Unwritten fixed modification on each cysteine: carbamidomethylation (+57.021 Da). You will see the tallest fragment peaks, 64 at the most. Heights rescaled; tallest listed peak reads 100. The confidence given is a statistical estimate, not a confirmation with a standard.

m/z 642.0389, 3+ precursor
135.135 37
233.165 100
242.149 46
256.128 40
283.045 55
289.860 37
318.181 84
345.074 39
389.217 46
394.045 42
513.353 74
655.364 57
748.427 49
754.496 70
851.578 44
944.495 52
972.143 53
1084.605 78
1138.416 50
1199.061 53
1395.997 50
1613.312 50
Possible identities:
* LFGLALGPASQDAGLPIRK | 90%
PTMs: none
Elemental formula: C88H146N24O24
Explained intensity: 49%
Bonds covered: 5 of 18
Protein: MICOS complex subunit MIC60 (IMMT, A0A671VUM2)
Ions assigned:
m/z 233.165: a2+
m/z 318.181: b3+
m/z 1084.605: y10+
m/z 513.353: y4+
m/z 754.496: y7+
m/z 655.364: y13++
m/z 242.149: int(GLA)
m/z 389.217: int(FGLA)
m/z 256.128: int(PAS)

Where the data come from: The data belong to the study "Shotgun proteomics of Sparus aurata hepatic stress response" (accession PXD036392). In terms of species, the sample is from Sparus aurata. Protein cleavage by trypsin. The mass spectrometer was Q Exactive.